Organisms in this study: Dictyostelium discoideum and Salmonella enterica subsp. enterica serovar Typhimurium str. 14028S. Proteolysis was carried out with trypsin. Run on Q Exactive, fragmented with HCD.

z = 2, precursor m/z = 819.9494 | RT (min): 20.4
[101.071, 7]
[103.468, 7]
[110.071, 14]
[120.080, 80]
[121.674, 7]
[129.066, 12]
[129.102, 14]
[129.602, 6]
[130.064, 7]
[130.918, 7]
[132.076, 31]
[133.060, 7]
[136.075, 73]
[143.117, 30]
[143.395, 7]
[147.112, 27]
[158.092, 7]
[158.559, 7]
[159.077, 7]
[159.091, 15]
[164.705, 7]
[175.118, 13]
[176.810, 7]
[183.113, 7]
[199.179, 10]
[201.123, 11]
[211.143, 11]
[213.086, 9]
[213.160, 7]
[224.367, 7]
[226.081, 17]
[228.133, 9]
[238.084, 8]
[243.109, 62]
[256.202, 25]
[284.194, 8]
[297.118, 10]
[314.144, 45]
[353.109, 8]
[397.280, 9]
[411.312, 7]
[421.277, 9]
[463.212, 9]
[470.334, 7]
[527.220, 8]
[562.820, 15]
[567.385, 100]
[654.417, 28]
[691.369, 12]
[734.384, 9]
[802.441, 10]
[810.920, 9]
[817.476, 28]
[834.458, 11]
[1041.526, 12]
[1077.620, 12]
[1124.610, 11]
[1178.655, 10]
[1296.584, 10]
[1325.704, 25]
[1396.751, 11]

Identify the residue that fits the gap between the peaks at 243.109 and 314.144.
The distance between the peaks is 71.035, which fits the residue mass of alanine (A), 71.037.

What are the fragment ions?
147.112 is y1, 470.334 is y4, 567.385 is y5, 654.417 is y6, 817.476 is y7, 1077.620 is y9, 243.109 is b2, 314.144 is b3, 129.102 is y1-H2O, 226.081 is b2-NH3, 297.118 is b3-NH3, 211.143 is internal-PL, 421.277 is internal-PPLI, 101.071 is Imm-Q, 120.080 is Imm-F, 136.075 is Imm-Y

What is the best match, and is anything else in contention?
NQAFTFLYSPPLIK (confident, 99%)

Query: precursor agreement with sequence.
Taking 819.9481 as the calculated m/z, the error equals +1.5 ppm.

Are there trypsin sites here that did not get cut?
It has none.